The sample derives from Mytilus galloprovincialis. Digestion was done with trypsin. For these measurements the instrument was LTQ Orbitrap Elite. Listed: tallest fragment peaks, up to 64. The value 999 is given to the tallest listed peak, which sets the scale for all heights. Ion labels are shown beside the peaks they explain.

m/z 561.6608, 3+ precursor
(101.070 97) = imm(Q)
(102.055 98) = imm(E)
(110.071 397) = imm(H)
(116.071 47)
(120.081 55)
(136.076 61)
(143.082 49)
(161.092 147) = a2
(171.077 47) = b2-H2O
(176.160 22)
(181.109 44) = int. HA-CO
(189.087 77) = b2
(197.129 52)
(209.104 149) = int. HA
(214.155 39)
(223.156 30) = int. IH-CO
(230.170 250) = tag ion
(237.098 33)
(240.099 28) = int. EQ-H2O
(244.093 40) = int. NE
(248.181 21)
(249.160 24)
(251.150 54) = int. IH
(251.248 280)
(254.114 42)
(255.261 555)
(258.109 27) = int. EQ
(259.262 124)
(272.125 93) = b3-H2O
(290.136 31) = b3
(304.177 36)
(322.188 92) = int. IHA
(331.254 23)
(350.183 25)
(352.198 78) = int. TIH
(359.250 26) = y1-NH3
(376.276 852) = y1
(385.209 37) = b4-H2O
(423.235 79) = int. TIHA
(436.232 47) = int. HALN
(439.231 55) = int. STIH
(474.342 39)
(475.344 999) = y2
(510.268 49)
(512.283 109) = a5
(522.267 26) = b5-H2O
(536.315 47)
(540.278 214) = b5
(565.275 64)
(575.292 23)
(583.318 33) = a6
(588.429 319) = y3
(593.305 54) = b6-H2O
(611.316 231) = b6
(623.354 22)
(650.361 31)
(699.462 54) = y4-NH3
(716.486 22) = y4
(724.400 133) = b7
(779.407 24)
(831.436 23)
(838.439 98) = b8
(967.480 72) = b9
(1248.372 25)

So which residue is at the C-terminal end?
Lysine, symbol K.

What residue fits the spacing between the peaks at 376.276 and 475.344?
The separation is 99.068, consistent with valine (V) at residue mass 99.068.

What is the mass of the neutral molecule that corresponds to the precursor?
Result 1681.961 Da; calc: (m/z − 1.00728) × 3.

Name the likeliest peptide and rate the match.
TSTIHALNEQIVK[TMT6plex] (prob. 0.99)